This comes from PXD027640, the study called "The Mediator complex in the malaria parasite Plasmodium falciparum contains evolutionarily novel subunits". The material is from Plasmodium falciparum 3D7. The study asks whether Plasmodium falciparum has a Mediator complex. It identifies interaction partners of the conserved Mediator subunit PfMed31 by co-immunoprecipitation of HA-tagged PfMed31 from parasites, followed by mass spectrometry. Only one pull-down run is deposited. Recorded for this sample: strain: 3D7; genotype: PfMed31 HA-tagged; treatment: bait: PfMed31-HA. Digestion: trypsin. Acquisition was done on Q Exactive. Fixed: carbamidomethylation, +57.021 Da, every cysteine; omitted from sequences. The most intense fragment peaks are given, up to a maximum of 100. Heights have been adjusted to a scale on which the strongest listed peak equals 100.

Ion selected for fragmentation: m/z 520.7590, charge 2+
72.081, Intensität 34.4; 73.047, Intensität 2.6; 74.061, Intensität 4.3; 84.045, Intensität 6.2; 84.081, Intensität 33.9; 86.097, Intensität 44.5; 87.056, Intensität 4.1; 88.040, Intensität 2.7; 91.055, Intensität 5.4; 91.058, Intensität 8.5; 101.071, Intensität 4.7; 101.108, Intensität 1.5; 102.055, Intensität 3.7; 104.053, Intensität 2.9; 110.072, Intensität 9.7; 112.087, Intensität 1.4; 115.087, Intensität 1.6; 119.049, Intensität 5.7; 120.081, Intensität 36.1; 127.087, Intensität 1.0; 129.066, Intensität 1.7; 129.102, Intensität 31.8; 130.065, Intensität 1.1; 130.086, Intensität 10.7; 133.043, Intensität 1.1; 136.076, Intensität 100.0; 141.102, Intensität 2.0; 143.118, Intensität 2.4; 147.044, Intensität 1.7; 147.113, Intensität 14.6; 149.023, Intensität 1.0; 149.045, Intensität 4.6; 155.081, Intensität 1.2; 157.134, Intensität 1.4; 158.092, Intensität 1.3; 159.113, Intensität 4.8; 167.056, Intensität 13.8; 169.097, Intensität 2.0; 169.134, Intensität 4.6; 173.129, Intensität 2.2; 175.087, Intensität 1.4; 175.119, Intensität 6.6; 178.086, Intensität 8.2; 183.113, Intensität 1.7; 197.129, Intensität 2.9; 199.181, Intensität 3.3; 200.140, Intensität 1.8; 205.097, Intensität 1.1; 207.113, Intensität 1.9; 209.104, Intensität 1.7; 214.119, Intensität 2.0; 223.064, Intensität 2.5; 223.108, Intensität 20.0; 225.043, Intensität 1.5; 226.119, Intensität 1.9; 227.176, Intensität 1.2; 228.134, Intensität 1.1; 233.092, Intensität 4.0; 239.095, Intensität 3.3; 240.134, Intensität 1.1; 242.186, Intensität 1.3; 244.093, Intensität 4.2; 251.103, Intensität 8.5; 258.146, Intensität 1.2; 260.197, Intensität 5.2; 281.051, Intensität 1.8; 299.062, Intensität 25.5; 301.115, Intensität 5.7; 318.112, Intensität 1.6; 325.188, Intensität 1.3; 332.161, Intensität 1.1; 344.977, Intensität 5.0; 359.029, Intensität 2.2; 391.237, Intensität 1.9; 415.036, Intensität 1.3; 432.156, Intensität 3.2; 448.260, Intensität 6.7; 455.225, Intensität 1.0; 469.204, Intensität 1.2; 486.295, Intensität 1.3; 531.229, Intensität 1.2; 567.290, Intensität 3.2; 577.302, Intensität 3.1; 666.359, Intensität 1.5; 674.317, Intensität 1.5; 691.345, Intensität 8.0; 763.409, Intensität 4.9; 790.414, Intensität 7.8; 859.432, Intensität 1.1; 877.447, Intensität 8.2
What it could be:
1. YSVNEGMLK - 99%
Mods: none
Cleavages seen: 8 of 8
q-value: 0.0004
Protein: Ring-infected erythrocyte surface antigen (PF3D7_1149200, Q8IHN1)
Protein positions: 605-613
Order not fixed by the main ion series: none
Assigned peaks:
imm(V): 72.081
imm(E-H2O): 84.045
imm(K-NH3): 84.081
imm(L/I): 86.097
imm(N): 87.056
imm(K): 101.108
imm(E): 102.055
imm(M): 104.053
y1-H2O: 129.102
y1-NH3: 130.086
imm(Y): 136.076
y1: 147.113
VN internal: 214.119
a2: 223.108
b2-H2O: 233.092
y2-H2O: 242.186
NE internal: 244.093
b2: 251.103
y2: 260.197
NEG internal: 301.115
EGM internal: 318.112
b3-H2O: 332.161
y3: 391.237
NEGM internal: 432.156
y4: 448.260
y5: 577.302
y6-NH3: 674.317
y6: 691.345
y7: 790.414
y8-H2O: 859.432
y8: 877.447